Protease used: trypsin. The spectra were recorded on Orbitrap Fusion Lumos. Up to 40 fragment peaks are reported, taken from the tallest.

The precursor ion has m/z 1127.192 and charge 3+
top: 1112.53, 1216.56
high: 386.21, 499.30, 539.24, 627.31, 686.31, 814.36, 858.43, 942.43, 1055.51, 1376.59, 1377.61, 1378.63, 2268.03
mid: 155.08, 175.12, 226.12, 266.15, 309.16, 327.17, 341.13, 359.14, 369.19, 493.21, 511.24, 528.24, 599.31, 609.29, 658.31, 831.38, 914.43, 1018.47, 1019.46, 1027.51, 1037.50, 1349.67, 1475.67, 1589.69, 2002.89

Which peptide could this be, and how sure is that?
AGMAAHFQQLGPPAPGATSNVC[Carbamidomethyl]PTC[Carbamidomethyl]PMMLPNR 0.99

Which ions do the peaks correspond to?
y10 (1216.56), b11 (1112.53), y7 (858.43), y3 (386.21), b10 (1055.51), b9 (942.43), y11 (1376.59), b8 (814.36), y4 (499.30), b6 (539.24), b7 (686.31), y21 (2268.03), y18 (2002.89), int C[Carbamidomethyl]PT (359.14), a6 (511.24), int APG (226.12), y3-17 (369.19), int PPA (266.15), int GP (155.08), int PGATSN (528.24), y13 (1589.69), y1 (175.12), a9 (914.43), int PGAT (327.17), y12 (1475.67), b10-18 (1037.50), int C[Carbamidomethyl]PT-18 (341.13), a7 (658.31), a10 (1027.51)

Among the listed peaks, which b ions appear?
b6, b7, b8, b9, b10 and b11.

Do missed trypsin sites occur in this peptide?
None.

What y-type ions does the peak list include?
y1, y3, y4, y7, y10, y11, y12, y13, y18 and y21.